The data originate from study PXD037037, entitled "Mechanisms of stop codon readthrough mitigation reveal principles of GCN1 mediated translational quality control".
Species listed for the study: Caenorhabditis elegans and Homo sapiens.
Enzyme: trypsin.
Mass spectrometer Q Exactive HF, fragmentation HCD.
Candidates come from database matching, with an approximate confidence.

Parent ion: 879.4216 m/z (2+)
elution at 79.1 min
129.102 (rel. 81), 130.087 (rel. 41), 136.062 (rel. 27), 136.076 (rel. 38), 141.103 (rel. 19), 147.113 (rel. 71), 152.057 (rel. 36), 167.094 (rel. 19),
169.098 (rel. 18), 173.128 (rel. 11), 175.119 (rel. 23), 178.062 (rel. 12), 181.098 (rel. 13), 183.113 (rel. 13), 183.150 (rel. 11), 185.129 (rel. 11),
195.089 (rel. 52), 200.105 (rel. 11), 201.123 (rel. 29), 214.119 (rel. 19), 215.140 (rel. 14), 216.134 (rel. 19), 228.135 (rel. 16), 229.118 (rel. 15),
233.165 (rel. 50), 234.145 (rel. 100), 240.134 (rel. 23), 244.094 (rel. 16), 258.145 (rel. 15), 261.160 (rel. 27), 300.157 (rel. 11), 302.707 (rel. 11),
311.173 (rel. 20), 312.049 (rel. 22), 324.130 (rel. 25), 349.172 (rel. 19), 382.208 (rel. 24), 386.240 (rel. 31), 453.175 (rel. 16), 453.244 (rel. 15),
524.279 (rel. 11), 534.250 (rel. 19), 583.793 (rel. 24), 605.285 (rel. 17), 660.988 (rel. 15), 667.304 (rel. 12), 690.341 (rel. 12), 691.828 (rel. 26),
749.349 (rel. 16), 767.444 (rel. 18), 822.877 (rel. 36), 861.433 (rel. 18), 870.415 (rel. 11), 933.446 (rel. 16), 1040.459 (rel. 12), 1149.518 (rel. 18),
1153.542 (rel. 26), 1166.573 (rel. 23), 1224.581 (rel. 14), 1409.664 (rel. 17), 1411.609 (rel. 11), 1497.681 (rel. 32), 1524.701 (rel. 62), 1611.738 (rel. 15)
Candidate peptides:
* IFDTDIRYEAGQDSK | 0.99
Mods: none | Calculated mass: 1756.8268 Da | Precursor error: +1.1 ppm | Share of listed intensity explained: 57% | Bonds covered: 10 of 14 | Protein: WD_REPEATS_REGION domain-containing protein (CELE_F46C5.9, G5EFD7) | Residues: 309-323 | Protein's organism: Caenorhabditis elegans
Interpreted peaks: 129.102 -> y1-H2O, 130.087 -> y1-NH3, 136.076 -> imm(Y), 147.113 -> y1, 201.123 -> DI-CO internal, 216.134 -> y2-H2O, 229.118 -> DI internal, 233.165 -> a2, 234.145 -> y2, 244.094 -> QD internal, 261.160 -> b2, 349.172 -> y3, 534.250 -> y5, 583.793 -> y10++, 605.285 -> y6, 691.828 -> y12++, 749.349 -> y13++, 822.877 -> y14++, 861.433 -> b7, 870.415 -> precursor-H2O++, 1153.542 -> b9, 1166.573 -> y10, 1224.581 -> b10, 1409.664 -> b12, 1497.681 -> y13, 1524.701 -> b13, 1611.738 -> b14